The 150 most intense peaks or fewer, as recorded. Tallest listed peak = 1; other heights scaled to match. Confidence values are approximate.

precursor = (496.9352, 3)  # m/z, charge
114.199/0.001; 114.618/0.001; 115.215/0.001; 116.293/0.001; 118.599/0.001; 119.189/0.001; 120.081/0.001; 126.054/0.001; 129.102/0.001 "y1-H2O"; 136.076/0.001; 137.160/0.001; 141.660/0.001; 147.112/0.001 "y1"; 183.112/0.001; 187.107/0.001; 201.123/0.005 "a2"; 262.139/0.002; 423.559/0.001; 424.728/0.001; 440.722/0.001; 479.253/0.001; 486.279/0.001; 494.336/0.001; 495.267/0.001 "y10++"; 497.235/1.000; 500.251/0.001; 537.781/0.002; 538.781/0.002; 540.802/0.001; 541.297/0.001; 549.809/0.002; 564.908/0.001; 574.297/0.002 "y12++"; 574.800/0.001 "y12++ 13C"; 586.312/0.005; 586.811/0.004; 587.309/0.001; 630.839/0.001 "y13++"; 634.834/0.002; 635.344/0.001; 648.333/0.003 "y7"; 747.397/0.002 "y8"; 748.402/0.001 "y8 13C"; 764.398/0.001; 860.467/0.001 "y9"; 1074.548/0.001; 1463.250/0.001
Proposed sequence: EVIASEIVDGGGSKK - secure
Modified residues: none | Molecular formula: C63H109N17O24 | Calculated monoisotopic mass: 1487.7831 Da | Precursor error: +0.4 ppm | Intensity explained: 2% | Bonds covered: 7 of 14 | Neutral mass: 1487.784 Da | Order not shown by the fragments: E1-V2, A4-S5, D9-K14

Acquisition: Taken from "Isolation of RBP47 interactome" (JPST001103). Sample: Arabidopsis thaliana. The sample: material: leaf; extract: anti-GFP immunoprecipitate, on-bead tryptic digest. Digestion: trypsin. Instrument: LTQ Orbitrap.